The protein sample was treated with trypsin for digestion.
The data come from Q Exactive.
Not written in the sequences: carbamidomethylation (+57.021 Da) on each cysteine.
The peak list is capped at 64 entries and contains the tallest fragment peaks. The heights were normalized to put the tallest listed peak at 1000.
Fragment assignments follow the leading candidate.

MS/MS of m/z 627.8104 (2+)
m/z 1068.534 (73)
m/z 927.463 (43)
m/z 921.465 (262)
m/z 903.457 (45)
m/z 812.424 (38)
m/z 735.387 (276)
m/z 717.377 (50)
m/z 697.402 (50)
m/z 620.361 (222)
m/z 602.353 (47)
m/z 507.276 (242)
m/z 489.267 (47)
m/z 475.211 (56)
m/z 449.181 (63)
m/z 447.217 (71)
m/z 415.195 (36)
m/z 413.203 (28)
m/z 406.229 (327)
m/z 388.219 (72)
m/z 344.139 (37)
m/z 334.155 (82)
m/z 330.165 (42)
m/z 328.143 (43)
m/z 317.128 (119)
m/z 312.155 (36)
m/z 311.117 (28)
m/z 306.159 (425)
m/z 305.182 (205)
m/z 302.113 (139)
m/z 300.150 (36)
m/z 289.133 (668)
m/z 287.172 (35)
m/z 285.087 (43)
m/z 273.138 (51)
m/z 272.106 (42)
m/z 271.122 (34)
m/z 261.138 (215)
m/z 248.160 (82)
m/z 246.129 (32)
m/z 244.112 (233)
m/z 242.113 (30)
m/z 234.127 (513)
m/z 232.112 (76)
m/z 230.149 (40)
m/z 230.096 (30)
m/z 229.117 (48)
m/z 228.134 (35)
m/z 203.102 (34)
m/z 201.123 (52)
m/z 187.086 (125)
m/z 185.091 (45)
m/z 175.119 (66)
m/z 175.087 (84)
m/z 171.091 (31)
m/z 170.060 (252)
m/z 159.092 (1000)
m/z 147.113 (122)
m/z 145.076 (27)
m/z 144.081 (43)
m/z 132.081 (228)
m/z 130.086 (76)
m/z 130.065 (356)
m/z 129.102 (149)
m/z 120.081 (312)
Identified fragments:
Imm-F: 120.081
y1-H2O: 129.102
y1-NH3: 130.086
y1: 147.113
Imm-W: 159.092
int TT-H2O: 185.091
int DL-CO: 201.123
int TT: 203.102
int DL: 229.117
y2-H2O: 230.149
y2: 248.160
y3-H2O: 287.172
int WD: 302.113
y3: 305.182
a2: 306.159
int DLT-H2O: 312.155
int DLT: 330.165
b2: 334.155
y4-H2O: 388.219
y4: 406.229
int WDL: 415.195
int FWD: 449.181
y5-H2O: 489.267
y5: 507.276
y6-H2O: 602.353
y6: 620.361
y7-H2O: 717.377
y7: 735.387
y8-H2O: 903.457
y8: 921.465
y9: 1068.534
Proposed peptides: {"WFWDLTTGTK": "99%"}
Molecular formula: C61H83N13O16 | Calculated monoisotopic mass: 1253.6081 Da | Error: -1.5 ppm | Measured neutral mass: 1253.606 Da | Order not fixed by the main ion series: none